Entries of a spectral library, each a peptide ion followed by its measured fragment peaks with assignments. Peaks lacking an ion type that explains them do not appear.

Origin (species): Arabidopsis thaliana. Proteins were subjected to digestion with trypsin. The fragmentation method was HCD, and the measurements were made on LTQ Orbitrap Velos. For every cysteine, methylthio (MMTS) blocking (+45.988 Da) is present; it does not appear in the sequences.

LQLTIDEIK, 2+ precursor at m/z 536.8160
129.10 404 y(1)-18
130.09 303 y(1)-17
147.11 637 y(1)
214.15 296 a(2)
225.12 445 b(2)-17
242.15 999 b(2)
260.20 476 y(2)
330.16 458 internal TID
358.16 508 internal IDE
371.23 187 y(3)-18
389.24 151 y(3)
443.25 260 internal LTID
459.21 513 internal TIDE
504.26 578 y(4)
617.35 270 y(5)
718.39 514 y(6)
831.48 454 y(7)
Chance of being right: 99%

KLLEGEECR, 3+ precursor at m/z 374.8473
101.11 57 a(1)
102.05 999 imm(E)
158.09 102 y(1)-17
159.08 95 internal EG-28
169.06 96 internal EG-18
175.12 318 y(1)
187.07 146 internal EG
199.18 38 internal LL-28
214.19 37 a(2)
215.14 54 internal LE-28
218.08 96 y(3)-18^2
224.18 64 b(2)-18
225.16 39 b(2)-17
227.18 44 internal LL
242.19 120 b(2)
243.13 54 internal LE
300.16 35 internal LEG
307.09 89 y(2)-17
324.12 806 y(2)
327.28 88 a(3)
337.26 144 b(3)-18
338.24 67 b(3)-17
355.27 516 b(3)
435.15 303 y(3)-18
453.16 972 y(3)
456.32 39 a(4)
466.30 52 b(4)-18
484.31 108 b(4)
513.34 49 a(5)
523.33 116 b(5)-18
541.34 170 b(5)
564.19 243 y(4)-18
582.20 154 y(4)
621.21 165 y(5)-18
639.22 277 y(5)
670.37 52 b(6)
750.25 52 y(6)-18
Chance of being right: 99%